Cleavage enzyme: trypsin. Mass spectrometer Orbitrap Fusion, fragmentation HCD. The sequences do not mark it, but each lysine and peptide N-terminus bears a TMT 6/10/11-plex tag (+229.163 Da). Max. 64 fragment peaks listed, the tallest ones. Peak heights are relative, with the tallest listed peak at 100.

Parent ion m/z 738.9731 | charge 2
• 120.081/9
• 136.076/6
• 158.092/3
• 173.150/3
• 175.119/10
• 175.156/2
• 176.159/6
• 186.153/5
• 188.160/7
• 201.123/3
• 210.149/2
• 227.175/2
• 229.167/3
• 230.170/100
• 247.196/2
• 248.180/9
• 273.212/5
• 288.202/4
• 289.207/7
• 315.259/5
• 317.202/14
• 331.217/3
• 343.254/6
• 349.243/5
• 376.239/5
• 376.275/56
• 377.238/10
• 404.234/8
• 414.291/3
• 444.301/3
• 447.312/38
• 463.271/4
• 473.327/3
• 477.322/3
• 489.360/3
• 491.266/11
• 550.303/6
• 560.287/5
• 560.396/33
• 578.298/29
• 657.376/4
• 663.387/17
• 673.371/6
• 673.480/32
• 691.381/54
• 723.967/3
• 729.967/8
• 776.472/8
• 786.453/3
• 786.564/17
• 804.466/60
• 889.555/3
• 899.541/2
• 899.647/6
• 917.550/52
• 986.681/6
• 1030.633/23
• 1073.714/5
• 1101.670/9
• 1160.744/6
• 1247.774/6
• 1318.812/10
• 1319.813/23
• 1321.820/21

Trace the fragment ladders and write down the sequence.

Precursor m/z 738.9731 at 2+ works out to 1475.932 Da neutral mass.

y ions, from the C-terminus, starting at water plus a proton (19.018):
y1 376.275: +357.257 = K(+229.16)
y2 447.312: +71.037 = A
y3 560.396: +113.084 = L/I
y4 673.480: +113.084 = L/I
y5 786.564: +113.084 = L/I
y6 899.647: +113.083 = L/I
y7 986.681: +87.034 = S
y8 1073.714: +87.033 = S
y9 1160.744: +87.030 = S
Going from the last y ion to the whole peptide (MH+): 316.19 = S with the terminal +229.16

b ladder, starting at 1.007 for a proton, read from the N-terminus:
b1 317.202: +316.195 = S with the terminal +229.16
b2 404.234: +87.032 = S
b3 491.266: +87.032 = S
b4 578.298: +87.032 = S
b5 691.381: +113.083 = L/I
b6 804.466: +113.085 = L/I
b7 917.550: +113.084 = L/I
b8 1030.633: +113.083 = L/I
b9 1101.670: +71.037 = A
Last b -> MH+ - H2O (whole peptide): 357.26 = K(+229.16)

Match: SSSSLILLAK, calculated mass 1475.933 Da. The masses do not tell L from I, so that choice is not read from the ladders.

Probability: 99%
Identified fragments: 376.275 = y1, 447.312 = y2, 560.396 = y3, 673.480 = y4, 786.564 = y5, 899.647 = y6, 986.681 = y7, 1073.714 = y8, 1160.744 = y9, 317.202 = b1, 404.234 = b2, 491.266 = b3, 578.298 = b4, 691.381 = b5, 804.466 = b6, 917.550 = b7, 1030.633 = b8, 1101.670 = b9, 560.287 = b4-H2O, 673.371 = b5-H2O, 786.453 = b6-H2O, 899.541 = b7-H2O, 289.207 = a1, 376.239 = a2, 463.271 = a3, 550.303 = a4, 663.387 = a5, 776.472 = a6, 889.555 = a7, 729.967 = p-H2O++, 201.123 = internal SL, 227.175 = internal LI, 230.170 = intact tag